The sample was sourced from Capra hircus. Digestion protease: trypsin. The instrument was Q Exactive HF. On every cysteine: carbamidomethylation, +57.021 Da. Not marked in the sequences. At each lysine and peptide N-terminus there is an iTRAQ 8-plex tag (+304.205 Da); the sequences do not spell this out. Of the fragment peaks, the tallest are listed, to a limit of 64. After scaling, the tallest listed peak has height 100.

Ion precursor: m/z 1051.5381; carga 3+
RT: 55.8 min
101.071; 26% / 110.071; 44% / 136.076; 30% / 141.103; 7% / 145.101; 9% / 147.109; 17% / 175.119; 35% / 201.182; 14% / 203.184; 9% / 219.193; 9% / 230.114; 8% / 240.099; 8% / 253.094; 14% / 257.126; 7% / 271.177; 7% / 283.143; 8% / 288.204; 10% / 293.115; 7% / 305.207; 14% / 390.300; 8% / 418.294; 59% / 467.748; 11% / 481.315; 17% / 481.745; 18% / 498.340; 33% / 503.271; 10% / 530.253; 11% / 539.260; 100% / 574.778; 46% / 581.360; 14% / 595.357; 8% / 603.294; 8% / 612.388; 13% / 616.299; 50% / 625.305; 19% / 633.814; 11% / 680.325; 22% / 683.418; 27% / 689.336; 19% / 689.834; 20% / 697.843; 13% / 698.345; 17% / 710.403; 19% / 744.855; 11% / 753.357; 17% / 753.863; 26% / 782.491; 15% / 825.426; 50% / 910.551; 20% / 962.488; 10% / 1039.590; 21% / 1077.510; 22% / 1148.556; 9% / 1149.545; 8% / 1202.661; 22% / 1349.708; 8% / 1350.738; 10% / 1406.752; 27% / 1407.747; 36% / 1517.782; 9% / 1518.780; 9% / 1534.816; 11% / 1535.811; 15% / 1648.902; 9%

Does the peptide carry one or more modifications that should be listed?
No modifications to list.

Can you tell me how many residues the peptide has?
It has 24 residues.

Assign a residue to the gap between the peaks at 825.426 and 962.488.
Here the gap is 137.062, a match for histidine (H) with its residue mass of 137.059.

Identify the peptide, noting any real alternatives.
IYEDHDATQQLQGFYEQVANPLLR
ID confidence: secure

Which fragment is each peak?
175.119 y1 | 288.204 y2 | 498.340 y4 | 612.388 y5 | 683.418 y6 | 782.491 y7 | 910.551 y8 | 1039.590 y9 | 1202.661 y10 | 1349.708 y11 | 1406.752 y12 | 1534.816 y13 | 418.294 b1 | 581.360 b2 | 710.403 b3 | 825.426 b4 | 962.488 b5 | 481.745 b5^2+ | 1077.510 b6 | 539.260 b6^2+ | 1148.556 b7 | 574.778 b7^2+ | 625.305 b8^2+ | 689.336 b9^2+ | 753.357 b10^2+ | 271.177 y2-NH3 | 481.315 y4-NH3 | 595.357 y5-NH3 | 1517.782 y13-NH3 | 530.253 b6-H2O^2+ | 616.299 b8-H2O^2+ | 680.325 b9-H2O^2+ | 744.855 b10-NH3^2+ | 390.300 a1 | 230.114 internal TQ | 253.094 internal DH | 257.126 internal QQ | 293.115 internal YE | 101.071 Q immonium | 110.071 H immonium | 136.076 Y immonium | 689.834 b9^2+ isotope | 753.863 b10^2+ isotope | 1407.747 y12 isotope | 1518.780 y13-NH3 isotope | 1535.811 y13 isotope

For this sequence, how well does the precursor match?
Using the theoretical m/z of 1051.5367, one obtains an error of +1.4 ppm.

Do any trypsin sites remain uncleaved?
No, none.

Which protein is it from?
Inter-alpha-trypsin inhibitor heavy chain H1 (A0A8C2SJM5), residues 457 to 480 (shared; other genes: 1).